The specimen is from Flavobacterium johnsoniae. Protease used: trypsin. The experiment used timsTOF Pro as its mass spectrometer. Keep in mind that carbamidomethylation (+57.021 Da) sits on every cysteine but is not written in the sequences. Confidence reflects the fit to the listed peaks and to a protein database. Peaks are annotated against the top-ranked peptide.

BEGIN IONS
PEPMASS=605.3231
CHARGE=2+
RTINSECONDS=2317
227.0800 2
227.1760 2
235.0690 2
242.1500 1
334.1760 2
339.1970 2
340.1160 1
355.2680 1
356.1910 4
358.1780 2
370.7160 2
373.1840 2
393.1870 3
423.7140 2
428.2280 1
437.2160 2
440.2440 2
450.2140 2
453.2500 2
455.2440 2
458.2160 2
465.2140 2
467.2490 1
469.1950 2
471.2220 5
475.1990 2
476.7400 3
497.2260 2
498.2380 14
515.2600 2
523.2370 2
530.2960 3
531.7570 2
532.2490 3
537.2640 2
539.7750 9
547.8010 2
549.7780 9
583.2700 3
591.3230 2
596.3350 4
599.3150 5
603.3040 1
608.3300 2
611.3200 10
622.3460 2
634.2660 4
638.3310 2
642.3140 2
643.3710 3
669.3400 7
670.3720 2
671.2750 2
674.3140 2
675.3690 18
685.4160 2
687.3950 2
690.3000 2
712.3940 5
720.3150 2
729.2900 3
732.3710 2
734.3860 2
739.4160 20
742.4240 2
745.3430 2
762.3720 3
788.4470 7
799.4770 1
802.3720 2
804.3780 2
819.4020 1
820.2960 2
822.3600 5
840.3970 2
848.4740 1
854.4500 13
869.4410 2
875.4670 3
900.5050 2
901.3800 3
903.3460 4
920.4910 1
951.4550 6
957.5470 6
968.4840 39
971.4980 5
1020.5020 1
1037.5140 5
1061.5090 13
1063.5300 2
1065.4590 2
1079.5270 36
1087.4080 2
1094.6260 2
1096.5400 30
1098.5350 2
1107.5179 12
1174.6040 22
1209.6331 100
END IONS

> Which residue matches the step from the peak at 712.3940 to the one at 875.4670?
The step is 163.0730; tyrosine (Y) has residue mass 163.0633 and matches it.

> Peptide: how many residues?
The peptide is 10 residues long.

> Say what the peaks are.
242.15 b2
334.18 internal LYG
356.19 b3
465.21 internal LYGM
471.22 b4
498.24 y4
539.78 y9-H2O^2
599.32 b5
611.32 y5
712.39 b6
739.42 y6
854.45 y7
875.47 b7
951.46 y8-NH3
968.48 y8
1063.53 b9
1079.53 y9-NH3
1096.54 y9
1209.63 precursor

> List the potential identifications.
LQNDKLYGMK (99%)